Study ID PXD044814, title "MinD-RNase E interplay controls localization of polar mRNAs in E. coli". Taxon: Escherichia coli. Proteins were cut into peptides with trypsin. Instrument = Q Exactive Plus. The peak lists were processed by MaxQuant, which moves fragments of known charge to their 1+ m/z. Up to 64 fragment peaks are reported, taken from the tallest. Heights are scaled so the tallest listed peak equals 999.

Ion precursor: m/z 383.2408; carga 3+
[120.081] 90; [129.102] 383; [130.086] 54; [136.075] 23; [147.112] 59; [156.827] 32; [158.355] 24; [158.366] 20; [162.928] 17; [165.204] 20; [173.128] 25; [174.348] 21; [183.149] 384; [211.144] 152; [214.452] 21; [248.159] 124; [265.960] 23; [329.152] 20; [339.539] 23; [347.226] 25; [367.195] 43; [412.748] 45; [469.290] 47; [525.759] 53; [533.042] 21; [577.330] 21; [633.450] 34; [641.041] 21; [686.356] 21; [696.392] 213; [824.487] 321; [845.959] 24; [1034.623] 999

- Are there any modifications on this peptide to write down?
  No, none to report.

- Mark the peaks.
  120.081 → Imm-F
129.102 → y1-18
130.086 → y1-17
147.112 → y1
183.149 → a2
211.144 → b2
248.159 → y2
347.226 → y3
412.748 → y7^2
469.290 → y8^2
577.330 → y5-18
696.392 → y6
824.487 → y7
1034.623 → y9

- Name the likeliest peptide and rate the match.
  1. LPIKTTFVTK - very high

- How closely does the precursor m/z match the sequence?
  Calculated m/z 383.2410 implies an error of -0.6 ppm.

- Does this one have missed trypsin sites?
  Total missed: 1 (after K4).

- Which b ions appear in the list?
  b2.

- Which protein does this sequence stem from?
  Large ribosomal subunit protein uL16 (rplP, P0ADY9), residues 124 to 133.